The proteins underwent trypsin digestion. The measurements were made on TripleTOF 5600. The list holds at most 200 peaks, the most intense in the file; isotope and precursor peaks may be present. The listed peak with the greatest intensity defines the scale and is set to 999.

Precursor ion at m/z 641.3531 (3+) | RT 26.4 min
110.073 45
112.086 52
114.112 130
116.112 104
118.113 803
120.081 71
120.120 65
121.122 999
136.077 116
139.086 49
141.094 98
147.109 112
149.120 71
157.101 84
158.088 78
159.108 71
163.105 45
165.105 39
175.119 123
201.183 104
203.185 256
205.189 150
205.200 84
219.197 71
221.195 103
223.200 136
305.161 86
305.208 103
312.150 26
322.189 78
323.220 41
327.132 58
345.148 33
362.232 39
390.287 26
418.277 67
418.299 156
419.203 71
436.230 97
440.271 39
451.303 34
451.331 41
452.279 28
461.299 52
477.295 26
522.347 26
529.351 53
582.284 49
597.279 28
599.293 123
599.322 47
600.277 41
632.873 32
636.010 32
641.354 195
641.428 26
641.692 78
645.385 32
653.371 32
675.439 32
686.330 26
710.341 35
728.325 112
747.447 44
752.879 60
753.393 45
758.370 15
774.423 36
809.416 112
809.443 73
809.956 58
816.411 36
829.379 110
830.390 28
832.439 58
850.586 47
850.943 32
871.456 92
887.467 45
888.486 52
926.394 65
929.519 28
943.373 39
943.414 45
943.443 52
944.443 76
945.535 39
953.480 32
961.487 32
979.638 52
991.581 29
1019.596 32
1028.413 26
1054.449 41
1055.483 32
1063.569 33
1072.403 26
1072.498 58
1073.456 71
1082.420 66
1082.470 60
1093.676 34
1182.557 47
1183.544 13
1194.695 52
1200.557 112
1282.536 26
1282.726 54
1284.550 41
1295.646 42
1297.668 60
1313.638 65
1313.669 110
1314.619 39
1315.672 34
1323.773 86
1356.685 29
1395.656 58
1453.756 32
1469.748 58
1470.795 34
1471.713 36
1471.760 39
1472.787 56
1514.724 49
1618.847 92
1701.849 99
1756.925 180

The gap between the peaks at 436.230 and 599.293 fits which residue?
The gap is 163.063, which matches tyrosine (Y), residue mass 163.063.

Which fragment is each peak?
175.119	y1
322.189	y2
436.230	y3
599.293	y4
728.325	y5
829.379	y6
943.414	y7
752.879	y9 2+
418.299	b1
850.586	b2
979.638	b3
1093.676	b4
1323.773	b6
305.161	y2-NH3
419.203	y3-NH3
926.394	y7-NH3
1054.449	y8-H2O
653.371	b6-H2O 2+
641.354	prec 3+
112.086	imm(R-NH3)
136.077	imm(Y)
114.112	tag reporter
116.112	tag reporter
118.113	tag reporter
120.120	tag reporter
121.122	tag reporter
641.692	prec 3+ M+1
830.390	y6 M+1

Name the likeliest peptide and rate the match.
1. [iTRAQ8plex]-LK[iTRAQ8plex]ENTEYNFR (0.99)